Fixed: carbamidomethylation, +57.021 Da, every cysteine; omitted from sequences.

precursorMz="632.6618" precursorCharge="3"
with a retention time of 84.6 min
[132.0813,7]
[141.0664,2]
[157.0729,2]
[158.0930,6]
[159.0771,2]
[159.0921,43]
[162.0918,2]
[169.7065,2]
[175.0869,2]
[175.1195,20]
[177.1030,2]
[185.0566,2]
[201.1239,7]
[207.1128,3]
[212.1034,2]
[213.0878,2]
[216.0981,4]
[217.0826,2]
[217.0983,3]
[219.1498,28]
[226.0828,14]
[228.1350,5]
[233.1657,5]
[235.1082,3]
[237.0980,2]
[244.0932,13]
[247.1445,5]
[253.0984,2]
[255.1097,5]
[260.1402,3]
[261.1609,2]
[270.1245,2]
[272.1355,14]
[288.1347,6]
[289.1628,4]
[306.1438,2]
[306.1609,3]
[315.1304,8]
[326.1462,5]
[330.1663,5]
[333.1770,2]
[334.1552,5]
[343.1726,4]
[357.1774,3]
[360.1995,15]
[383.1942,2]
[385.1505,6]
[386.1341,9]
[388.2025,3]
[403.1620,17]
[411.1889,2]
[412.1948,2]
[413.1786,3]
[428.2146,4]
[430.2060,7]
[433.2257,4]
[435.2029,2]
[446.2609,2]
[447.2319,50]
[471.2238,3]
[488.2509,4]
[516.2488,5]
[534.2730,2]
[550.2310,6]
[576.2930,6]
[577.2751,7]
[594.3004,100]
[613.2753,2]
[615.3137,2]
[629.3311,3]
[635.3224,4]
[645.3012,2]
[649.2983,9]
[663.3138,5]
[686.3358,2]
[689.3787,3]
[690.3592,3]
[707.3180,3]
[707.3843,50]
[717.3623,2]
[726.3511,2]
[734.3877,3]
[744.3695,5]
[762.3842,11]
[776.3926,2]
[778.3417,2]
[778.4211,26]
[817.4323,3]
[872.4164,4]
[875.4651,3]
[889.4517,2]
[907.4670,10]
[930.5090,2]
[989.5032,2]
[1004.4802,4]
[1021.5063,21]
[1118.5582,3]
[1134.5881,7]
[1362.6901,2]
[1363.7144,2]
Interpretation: VFWTDIINEAIFSANR
Confidence: 99%
Formula: C88H130N22O25 | Monoisotopic mass: 1894.9577 Da | Protein: Low-density lipoprotein receptor (LDLR, P01130) | Location: 618-633 | Protein's organism: Homo sapiens | Residues the ladder does not order: V1-F2
Fragment annotation: y5 = 594.3004 | y4 = 447.2319 | y6 = 707.3843 | immonium W = 159.0921 | a2 = 219.1498 | y7 = 778.4211 | y9 = 1021.5063 | y1 = 175.1195 | internal-WTD = 403.1620 | y3 = 360.1995 | internal-NE-H2O = 226.0828 | y2-NH3 = 272.1355 | internal-NE = 244.0932 | b6 = 762.3842 | y8 = 907.4670 | b5 = 649.2983 | internal-NEA = 315.1304 | y4-NH3 = 430.2060 | y10 = 1134.5881 | y5-NH3 = 577.2751 | y5-H2O = 576.2930 | internal-WT = 288.1347 | y1-NH3 = 158.0930 | internal-FWTD = 550.2310 | internal-WTD-H2O = 385.1505 | internal-IN = 228.1350 | b2 = 247.1445 | internal-TDI = 330.1663 | internal-WTDI = 516.2488 | internal-IF-CO = 233.1657 | b6-H2O = 744.3695 | internal-FW = 334.1552 | y2 = 289.1628 | y3-NH3 = 343.1726 | b3 = 433.2257 | internal-NE-CO = 216.0981 | internal-INEA = 428.2146 | y9-NH3 = 1004.4802 | y6-H2O = 689.3787 | internal-INE = 357.1774 | b7 = 875.4651 | internal-FS-H2O = 217.0983 | a6 = 734.3877 | internal-FS-CO = 207.1128 | internal-FS = 235.1082 | y6-NH3 = 690.3592 | b9 = 1118.5582 | internal-FW-CO = 306.1609 | internal-WT-CO = 260.1402 | internal-IF = 261.1609 | internal-SA = 159.0771 | y8-H2O = 889.4517 | internal-TD = 217.0826 | y12 = 1362.6901 | internal-SA-H2O = 141.0664 | internal-FSA = 306.1438 | b8 = 989.5032 | b4 = 534.2730 | internal-FWT = 435.2029 | internal-WT-H2O = 270.1245

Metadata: Organism of origin: Homo sapiens. Experimental condition: strain: MDA-MB-231; material: conditioned medium (secretome); health: breast cancer; time: 48 h conditioning. Digestion enzyme: trypsin. The mass spectrometer was Q Exactive HF.